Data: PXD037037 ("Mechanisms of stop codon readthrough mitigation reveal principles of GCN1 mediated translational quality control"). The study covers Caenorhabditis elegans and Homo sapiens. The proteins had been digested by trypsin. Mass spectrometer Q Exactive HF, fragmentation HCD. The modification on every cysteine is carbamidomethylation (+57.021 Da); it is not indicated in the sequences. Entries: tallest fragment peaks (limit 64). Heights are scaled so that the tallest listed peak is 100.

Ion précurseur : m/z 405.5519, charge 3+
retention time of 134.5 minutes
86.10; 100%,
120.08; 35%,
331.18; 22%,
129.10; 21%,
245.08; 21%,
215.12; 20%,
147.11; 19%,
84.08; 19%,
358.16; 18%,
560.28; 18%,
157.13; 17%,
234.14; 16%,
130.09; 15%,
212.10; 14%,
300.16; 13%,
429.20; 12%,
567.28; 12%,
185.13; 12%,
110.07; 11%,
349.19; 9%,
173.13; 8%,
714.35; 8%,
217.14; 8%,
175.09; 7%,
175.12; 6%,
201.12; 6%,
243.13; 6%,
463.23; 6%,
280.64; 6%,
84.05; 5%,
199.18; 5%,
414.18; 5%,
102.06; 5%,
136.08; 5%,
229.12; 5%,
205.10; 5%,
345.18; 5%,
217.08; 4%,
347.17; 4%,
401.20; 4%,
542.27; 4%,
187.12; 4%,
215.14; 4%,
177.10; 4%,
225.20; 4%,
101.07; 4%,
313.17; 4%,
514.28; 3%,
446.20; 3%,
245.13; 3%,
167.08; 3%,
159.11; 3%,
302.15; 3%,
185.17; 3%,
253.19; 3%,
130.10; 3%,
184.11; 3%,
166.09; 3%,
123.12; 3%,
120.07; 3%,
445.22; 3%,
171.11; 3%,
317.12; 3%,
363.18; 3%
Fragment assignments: {"147.11": "y1", "349.19": "y2", "463.23": "y3", "560.28": "y4", "280.64": "y4++", "185.13": "b2", "300.16": "b3", "429.20": "b4", "129.10": "y1-H2O", "130.09": "y1-NH3", "331.18": "y2-H2O", "446.20": "y3-NH3", "542.27": "y4-H2O", "157.13": "a2", "401.20": "a4", "358.16": "internal LDE", "414.18": "internal PNW[Oxidation]", "84.05": "immonium E-H2O", "84.08": "immonium K-NH3", "86.10": "immonium L/I", "102.06": "immonium E"}
Candidates:
  ALDELIPNW[Oxidation]K (fairly confident)
Chemical formula: C56H87N13O17
Theoretical neutral mass: 1213.6343 Da
Bond coverage: 7 of 9
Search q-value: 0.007
Source protein: Electron transfer flavoprotein-ubiquinone oxidoreductase, mitochondrial (let-721, Q11190)
Stretches of unproven order: A1-L2